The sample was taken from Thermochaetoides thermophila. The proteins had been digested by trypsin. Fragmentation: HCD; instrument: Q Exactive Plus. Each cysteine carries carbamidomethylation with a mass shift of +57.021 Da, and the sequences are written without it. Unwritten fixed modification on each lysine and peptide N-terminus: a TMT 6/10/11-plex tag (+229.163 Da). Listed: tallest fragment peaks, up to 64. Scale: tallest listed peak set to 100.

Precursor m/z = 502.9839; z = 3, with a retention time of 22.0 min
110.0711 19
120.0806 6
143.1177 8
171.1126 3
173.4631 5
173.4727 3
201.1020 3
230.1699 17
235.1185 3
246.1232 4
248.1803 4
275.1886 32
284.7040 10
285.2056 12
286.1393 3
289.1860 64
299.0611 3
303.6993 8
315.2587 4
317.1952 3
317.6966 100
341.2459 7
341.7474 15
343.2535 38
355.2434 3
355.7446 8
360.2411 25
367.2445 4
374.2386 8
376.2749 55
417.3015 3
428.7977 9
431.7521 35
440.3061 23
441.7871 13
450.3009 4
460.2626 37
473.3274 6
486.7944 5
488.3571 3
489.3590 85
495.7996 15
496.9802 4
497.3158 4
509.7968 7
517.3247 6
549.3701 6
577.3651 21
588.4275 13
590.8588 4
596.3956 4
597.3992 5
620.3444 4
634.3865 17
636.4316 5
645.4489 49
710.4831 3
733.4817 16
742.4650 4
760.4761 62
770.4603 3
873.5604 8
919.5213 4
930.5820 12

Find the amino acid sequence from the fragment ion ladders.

Taking the precursor at m/z 502.9839 with its charge of 3+, we get a neutral mass of 1505.930 Da.

y series (read from the C-terminus; start 19.018, water plus a proton):
y1 376.2749: +357.2571 = K(+229.16)
y2 489.3590: +113.0841 = L/I
y3 588.4275: +99.0685 = V
y4 645.4489: +57.0214 = G
y5 760.4761: +115.0272 = D
y6 873.5604: +113.0843 = L/I
y7 930.5820: +57.0216 = G
Last y -> MH+ (whole peptide): 576.36 = an open gap

b series from the N-terminal end, starting value H+ (1.007):
b1 343.2535: +342.2462 = L/I with the terminal +229.16
b2 440.3061: +97.0526 = P
b3 577.3651: +137.0590 = H
b4 634.3865: +57.0214 = G
b(n) 919.5213: +285.1348 = a mass that would fit E + R, or V + W
From the end of the b ladder to the whole peptide (MH+, less water): 569.41 = an open gap

LPHGIDGVLK is the matched peptide, and its calculated mass is 1505.934 Da. The steps do not tell L from I, so the letters chosen there are not shown by the ladders.

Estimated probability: 99%
Matched peaks: b4++ 317.6966, y2 489.3590, b3++ 289.1860, y5 760.4761, y1 376.2749, y4 645.4489, b1 343.2535, b7++ 460.2626, b6++ 431.7521, b2 440.3061, b3 577.3651, imm(H) 110.0711, cleaved tag 230.1699, b4 634.3865, y3 588.4275, y7 930.5820, b5++ 374.2386, internal-GI-CO 143.1177, y6 873.5604, b8++ 509.7968, a3 549.3701, a1 315.2587, y5-H2O 742.4650, precursor-H2O+++ iso1 497.3158, precursor-H2O+++ 496.9802, b7 919.5213, internal-GI 171.1126, internal-PH 235.1185, internal-GID 286.1393